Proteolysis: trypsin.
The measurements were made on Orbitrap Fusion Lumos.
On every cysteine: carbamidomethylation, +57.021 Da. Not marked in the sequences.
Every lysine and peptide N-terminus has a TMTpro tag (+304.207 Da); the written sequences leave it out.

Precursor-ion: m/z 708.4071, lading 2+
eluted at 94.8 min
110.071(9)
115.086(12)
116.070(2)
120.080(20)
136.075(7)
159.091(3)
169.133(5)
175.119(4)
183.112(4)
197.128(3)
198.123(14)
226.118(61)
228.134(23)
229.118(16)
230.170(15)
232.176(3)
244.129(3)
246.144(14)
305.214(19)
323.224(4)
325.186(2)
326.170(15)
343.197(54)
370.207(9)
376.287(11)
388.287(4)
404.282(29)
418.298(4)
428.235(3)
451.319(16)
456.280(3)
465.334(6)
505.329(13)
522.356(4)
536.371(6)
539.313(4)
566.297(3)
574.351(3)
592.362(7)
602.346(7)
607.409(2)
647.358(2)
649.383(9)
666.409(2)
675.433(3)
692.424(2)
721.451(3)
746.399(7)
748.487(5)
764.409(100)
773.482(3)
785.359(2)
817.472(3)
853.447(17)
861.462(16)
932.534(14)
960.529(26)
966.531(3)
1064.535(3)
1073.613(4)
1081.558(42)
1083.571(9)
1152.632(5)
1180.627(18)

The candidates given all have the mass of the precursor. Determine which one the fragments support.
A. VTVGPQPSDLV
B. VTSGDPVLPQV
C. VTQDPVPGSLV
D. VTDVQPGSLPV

The answer is B.

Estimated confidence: very strong
Matched peaks:
mz,ion
764.409,b5
226.118,internal PQ
343.197,y3
404.282,b1
960.529,b7
228.134,y2-H2O
305.214,tag ion
861.462,b6
229.118,y2-NH3
326.170,y3-NH3
198.123,internal PQ-CO
932.534,a7
246.144,y2
505.329,b2
376.287,a1
649.383,b4
592.362,b3
746.399,b5-H2O
169.133,internal PV-CO
1073.613,b8
456.280,y4
574.351,b3-H2O
197.128,internal PV
325.186,y3-H2O